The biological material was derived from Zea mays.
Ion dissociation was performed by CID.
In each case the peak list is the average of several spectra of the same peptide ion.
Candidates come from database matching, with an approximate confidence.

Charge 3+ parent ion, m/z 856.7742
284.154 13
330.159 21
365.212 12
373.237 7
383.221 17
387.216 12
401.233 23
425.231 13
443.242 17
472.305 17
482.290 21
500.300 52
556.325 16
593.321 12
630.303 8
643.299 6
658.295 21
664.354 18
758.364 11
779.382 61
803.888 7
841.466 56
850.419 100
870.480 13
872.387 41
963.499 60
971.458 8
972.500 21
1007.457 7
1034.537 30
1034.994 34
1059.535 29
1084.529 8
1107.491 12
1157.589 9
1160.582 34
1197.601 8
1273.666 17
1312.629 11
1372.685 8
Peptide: LSTVVPSSVTGEVDYALADADLAFK - confident
Mods: none
Formula: C115H182N26O40
Theoretical neutral mass: 2567.3007 Da
Order not fixed by the main ion series: L1-V4, P6-V9, T10-E12, D21-L22, A23-K25
Explained peaks:
* 365.21 = y3+
* 593.32 = y5+
* 664.35 = y6+
* 779.38 = y7+
* 850.42 = y8+
* 963.50 = y9+
* 1034.54 = y10+
* 1197.60 = y11+
* 1312.63 = y12+
* 1034.99 = y20++
* 1084.53 = y21++
* 401.23 = b4+
* 500.30 = b5+
* 870.48 = b9+
* 1157.59 = b12+
* 284.15 = b3-H2O+
* 383.22 = b4-H2O+
* 482.29 = b5-H2O+
* 373.24 = a4+
* 472.31 = a5+
* 387.22 = internal STVV